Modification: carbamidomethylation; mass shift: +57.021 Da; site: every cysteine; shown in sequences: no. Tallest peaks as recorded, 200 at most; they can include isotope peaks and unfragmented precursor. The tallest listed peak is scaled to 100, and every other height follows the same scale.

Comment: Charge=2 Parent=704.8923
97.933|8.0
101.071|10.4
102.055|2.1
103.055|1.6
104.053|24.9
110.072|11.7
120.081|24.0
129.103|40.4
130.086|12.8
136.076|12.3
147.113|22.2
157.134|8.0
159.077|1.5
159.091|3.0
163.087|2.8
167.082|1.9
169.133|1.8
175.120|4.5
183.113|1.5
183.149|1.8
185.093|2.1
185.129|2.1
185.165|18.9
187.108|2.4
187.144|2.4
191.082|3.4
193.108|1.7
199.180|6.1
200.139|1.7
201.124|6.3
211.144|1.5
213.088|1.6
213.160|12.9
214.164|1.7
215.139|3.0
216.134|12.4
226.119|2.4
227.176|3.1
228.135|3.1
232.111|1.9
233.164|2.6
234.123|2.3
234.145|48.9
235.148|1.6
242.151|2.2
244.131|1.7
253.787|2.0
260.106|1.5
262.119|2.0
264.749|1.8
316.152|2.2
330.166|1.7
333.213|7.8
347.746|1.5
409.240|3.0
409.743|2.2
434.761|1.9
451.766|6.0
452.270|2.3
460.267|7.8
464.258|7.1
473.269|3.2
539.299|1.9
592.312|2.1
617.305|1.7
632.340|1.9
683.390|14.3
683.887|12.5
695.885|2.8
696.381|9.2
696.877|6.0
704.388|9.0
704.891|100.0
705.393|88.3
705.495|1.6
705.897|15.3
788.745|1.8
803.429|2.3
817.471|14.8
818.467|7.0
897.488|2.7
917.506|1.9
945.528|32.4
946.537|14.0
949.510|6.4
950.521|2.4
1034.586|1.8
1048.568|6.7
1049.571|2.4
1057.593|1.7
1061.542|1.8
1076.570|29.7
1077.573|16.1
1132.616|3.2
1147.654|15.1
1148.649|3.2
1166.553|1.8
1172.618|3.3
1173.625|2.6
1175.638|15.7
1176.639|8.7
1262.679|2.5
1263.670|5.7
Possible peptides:
- [+43.0058]-FIRPFLQMVSK [probable]
PTMs: carbamylation on the N-terminus; Elemental formula: C66H105N17O15S; Theoretical neutral mass: 1407.7697 Da; Mass error: +0.3 ppm; Cleavages seen: 7 of 10; From protein: PCI domain-containing protein (NEMVEDRAFT_v1g219029, A7SXG5); Residues: 68-78; Protein's organism: Nematostella vectensis; Precursor neutral mass: 1407.770 Da; Order not shown by the fragments: I2-R3, P4-L6
Ions assigned: 101.071 -> imm. Q, 104.053 -> imm. M, 120.081 -> imm. F, 129.103 -> y1-H2O+, 130.086 -> y1-NH3+, 147.113 -> y1+, 163.087 -> a1+, 187.108 -> VS internal, 191.082 -> b1+, 216.134 -> y2-H2O+, 232.111 -> QM-CO internal, 234.145 -> y2+, 235.148 -> y2+ iso1, 242.151 -> LQ internal, 260.106 -> QM internal, 333.213 -> y3+, 409.240 -> b6++, 409.743 -> b6++ iso1, 460.267 -> b3+, 464.258 -> y4+, 473.269 -> b7++, 592.312 -> y5+, 695.885 -> prec-H2O++, 696.381 -> prec-NH3++, 696.877 -> prec-NH3++ iso1, 704.891 -> prec++, 705.393 -> prec++ iso1, 705.897 -> prec++ iso2, 817.471 -> b6+, 818.467 -> b6+ iso1, 945.528 -> b7+, 946.537 -> b7+ iso1, 949.510 -> y8+, 950.521 -> y8+ iso1, 1076.570 -> b8+, 1077.573 -> b8+ iso1, 1175.638 -> b9+, 1176.639 -> b9+ iso1, 1262.679 -> b10+

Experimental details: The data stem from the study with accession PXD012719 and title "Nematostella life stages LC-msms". Organism: Nematostella vectensis. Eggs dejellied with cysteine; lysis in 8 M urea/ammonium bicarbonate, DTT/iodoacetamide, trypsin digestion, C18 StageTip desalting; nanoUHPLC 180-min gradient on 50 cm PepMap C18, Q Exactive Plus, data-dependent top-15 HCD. The peptides result from digestion with trypsin. MS2 fragmentation method: HCD.